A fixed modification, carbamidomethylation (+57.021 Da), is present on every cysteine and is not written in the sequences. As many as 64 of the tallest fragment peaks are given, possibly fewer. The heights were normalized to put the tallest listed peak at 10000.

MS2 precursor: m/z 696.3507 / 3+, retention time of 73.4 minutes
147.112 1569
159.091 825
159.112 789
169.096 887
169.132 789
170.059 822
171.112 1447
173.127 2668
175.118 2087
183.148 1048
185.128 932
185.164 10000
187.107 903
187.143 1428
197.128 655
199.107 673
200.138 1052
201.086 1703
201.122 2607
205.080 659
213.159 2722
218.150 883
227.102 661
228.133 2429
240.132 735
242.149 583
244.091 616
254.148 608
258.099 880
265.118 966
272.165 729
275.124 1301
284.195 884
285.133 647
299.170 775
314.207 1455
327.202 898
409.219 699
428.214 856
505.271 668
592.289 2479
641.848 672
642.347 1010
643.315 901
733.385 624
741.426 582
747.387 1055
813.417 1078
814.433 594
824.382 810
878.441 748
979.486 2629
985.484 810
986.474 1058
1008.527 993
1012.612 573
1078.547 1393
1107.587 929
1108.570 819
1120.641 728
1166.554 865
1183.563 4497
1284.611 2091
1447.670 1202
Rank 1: VIGGIAEYTPTGDFKEFSR
Probability: 99%
Calculated mass: 2086.0371 Da
Precursor mass error: -3.3 ppm
Source protein: Transcriptional regulator (Modular protein) (NITMOv2_0517, A0A0K2G7M7)
Position in protein: 119-137
Order not fixed by the main ion series: V1-I2, A6-E7, P10-T11, G12-D13, F14-E16, F17-S18
Peak labels:
| m/z | ion |
|---|---|
| 185.164 | a2+ |
| 1183.563 | y10+ |
| 213.159 | b2+ |
| 592.289 | y10++ |
| 228.133 | IGG internal |
| 1284.611 | y11+ |
| 175.118 | y1+ |
| 1447.670 | y12+ |
| 813.417 | y6+ |
| 327.202 | b4+ |
| 1166.554 | y10-NH3+ |
| 824.382 | y14++ |
| 985.484 | y8+ |
| 299.170 | GGIA internal |
| 409.219 | y3+ |
| 242.149 | GIA internal |

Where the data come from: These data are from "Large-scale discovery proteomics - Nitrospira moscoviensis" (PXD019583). Species of origin: Nitrospira moscoviensis. Recorded for this sample: run type: fraction series; strain: M-1; genome: NZ_CP011801.1; material: cells; medium: NOB mineral salts medium with nitrite; setting: membrane bioreactor, steady state; extract: soluble protein fraction, high pH reversed-phase fractionated; fraction: high pH fraction 6. Protease used: trypsin. The instrument was Q Exactive.